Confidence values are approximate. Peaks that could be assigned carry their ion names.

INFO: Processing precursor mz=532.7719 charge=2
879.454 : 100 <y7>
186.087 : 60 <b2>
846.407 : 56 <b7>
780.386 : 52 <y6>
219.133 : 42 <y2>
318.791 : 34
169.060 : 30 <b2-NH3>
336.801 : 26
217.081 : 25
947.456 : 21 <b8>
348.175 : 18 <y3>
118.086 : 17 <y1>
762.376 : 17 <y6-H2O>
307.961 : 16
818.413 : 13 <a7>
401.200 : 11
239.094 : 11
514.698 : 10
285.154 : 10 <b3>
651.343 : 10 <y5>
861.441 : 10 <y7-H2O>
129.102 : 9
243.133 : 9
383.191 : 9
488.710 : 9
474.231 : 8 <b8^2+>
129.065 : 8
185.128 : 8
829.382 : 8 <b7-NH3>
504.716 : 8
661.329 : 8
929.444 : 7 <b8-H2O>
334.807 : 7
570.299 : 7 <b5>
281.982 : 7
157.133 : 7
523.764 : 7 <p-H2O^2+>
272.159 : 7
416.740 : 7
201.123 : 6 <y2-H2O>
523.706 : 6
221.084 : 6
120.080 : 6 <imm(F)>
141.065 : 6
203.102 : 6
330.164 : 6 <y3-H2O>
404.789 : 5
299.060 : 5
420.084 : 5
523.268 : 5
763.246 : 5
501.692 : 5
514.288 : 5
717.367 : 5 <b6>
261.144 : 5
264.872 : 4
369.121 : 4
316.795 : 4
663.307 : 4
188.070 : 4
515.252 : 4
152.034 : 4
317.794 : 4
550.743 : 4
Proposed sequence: GQVERFETV (99%)
Modifications: none; Bond coverage: 7 of 8; Species: Homo sapiens

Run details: The sample under study is from Homo sapiens. Sample details: material: tumor tissue; clinical group: clear cell renal cell carcinoma; extract: HLA class I peptides (W6/32 immunoprecipitation). Keep in mind that nobody digested this sample with a protease before measuring it. Instrument: LTQ Orbitrap; fragmentation: HCD.